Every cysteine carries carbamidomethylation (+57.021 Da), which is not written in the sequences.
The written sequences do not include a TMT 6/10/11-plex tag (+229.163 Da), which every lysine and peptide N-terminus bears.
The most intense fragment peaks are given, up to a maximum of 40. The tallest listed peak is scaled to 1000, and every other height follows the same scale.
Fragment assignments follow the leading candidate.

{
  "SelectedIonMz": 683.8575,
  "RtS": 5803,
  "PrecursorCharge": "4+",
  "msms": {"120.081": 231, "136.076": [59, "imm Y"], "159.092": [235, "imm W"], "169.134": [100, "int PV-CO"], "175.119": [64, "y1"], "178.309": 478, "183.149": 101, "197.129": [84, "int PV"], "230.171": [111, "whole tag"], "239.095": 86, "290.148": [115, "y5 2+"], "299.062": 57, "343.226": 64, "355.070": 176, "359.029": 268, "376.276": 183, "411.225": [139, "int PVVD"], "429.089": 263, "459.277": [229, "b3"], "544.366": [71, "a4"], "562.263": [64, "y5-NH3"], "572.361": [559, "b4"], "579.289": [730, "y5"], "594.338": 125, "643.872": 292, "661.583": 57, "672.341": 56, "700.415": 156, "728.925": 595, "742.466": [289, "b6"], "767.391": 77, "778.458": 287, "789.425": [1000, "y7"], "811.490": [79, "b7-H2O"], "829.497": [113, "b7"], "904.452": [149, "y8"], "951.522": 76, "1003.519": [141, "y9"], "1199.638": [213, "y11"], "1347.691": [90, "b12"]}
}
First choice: GATILGSTSSENWPVVDPLPSYGR (90%)
Modifications: only the fixed ones
Chemical formula: C119[13C]4H191N30[15N]O39
Measured neutral mass: 2731.401 Da

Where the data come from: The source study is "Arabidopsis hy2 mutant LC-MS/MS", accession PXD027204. In terms of species, the sample is from Arabidopsis thaliana. Conditions of this sample: strain: Col-4; material: seedlings; genotype: wild type; medium: half-strength Murashige and Skoog, 1% sucrose, agar; fraction: 5. The protein sample was treated with trypsin for digestion. Acquisition details: instrument Orbitrap Fusion Lumos, fragmentation HCD.